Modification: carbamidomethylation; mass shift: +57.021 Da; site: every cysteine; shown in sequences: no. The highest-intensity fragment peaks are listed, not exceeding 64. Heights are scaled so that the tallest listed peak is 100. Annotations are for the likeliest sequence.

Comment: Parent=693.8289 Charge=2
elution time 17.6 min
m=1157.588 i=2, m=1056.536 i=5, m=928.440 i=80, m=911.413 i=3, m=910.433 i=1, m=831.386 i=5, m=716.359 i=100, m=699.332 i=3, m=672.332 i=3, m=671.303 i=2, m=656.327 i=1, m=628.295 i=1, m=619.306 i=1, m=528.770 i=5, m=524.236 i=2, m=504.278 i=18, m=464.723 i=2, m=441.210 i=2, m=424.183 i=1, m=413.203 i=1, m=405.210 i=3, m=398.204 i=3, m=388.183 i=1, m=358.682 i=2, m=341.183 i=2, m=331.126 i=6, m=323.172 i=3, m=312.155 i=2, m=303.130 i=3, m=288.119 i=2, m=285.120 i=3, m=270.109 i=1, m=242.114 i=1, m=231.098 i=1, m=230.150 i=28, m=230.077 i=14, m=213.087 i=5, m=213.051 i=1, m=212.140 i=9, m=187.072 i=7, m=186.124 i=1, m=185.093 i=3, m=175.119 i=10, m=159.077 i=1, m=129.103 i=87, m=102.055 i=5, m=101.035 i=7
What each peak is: {"y6": 716.359, "y8": 928.440, "int. TK": 230.150, "y4": 504.278, "b2": 230.077, "y1": 175.119, "int. TK-H2O": 212.140, "b1": 101.035, "b3": 331.126, "y7": 831.386, "Imm-E": 102.055, "int. PD": 213.087, "y9++": 528.770, "y9": 1056.536, "a3": 303.130, "y6-NH3": 699.332, "y3": 405.210, "y8-NH3": 911.413, "int. PD-CO": 185.093, "int. KPD": 341.183, "int. PDPDV": 524.236, "y8++": 464.723, "b6": 671.303, "int. PDV": 312.155, "b4-H2O": 441.210, "y10": 1157.588, "y6++": 358.682, "y5": 619.306, "y3-NH3": 388.183, "int. PDVT": 413.203, "int. ET": 231.098, "y8-H2O": 910.433}
Best candidate: [Carbamyl]-GETKPDPDVTER
Match probability: 0.99
Modified residues: carbamylation on the N-terminus | Theoretical neutral mass: 1385.6423 Da | Precursor error: +0.7 ppm | Backbone bonds with an ion: 10 of 11 | Species: Homo sapiens | Precursor neutral mass: 1385.643 Da

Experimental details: The material is from Homo sapiens. Conditions of this sample: clinical group: histologically normal; time: adult; material: adrenal gland; extract: basic reversed-phase peptide fractionation; method: basic reversed-phase fractionation, LTQ Orbitrap Velos; fraction: 36. The fragmentation method was HCD.